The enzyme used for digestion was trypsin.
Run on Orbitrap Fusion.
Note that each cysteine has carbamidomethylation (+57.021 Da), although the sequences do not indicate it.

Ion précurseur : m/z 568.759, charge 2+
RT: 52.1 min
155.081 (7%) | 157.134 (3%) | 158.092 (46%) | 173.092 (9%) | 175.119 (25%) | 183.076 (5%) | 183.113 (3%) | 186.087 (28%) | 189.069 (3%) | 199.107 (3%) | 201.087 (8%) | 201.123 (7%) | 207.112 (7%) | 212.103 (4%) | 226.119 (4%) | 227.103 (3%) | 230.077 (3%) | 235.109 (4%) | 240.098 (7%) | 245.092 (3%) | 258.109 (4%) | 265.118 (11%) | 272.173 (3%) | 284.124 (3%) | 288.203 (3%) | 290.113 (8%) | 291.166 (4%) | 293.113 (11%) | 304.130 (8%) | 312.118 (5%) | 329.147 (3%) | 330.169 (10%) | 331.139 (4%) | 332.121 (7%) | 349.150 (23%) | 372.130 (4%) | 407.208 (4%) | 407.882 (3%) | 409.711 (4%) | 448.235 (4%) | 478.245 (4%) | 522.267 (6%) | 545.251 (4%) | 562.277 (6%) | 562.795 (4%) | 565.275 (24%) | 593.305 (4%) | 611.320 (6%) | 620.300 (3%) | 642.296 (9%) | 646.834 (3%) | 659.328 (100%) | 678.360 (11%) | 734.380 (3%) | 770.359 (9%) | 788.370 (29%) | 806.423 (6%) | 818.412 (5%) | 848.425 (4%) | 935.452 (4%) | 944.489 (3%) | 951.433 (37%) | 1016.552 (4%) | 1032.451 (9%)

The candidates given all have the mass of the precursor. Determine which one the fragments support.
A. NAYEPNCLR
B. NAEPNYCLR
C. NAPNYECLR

A, which is NAYEPNCLR. Match counts for b and y ions: 10 for A, 5 for B and 5 for C.

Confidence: near certain
Assigned peaks: 158.092: a2 | 175.119: y1 | 186.087: b2 | 199.107: internal EP-CO | 207.112: internal AY-CO | 212.103: internal PN | 227.103: internal EP | 235.109: internal AY | 265.118: internal YE-CO | 288.203: y2 | 293.113: internal YE | 330.169: y5++ | 331.139: b3-H2O | 332.121: b3-NH3 | 349.150: b3 | 372.130: internal PNC | 448.235: y3 | 545.251: y4-NH3 | 562.277: y4 | 642.296: y5-NH3 | 659.328: y5 | 770.359: y6-H2O | 788.370: y6 | 951.433: y7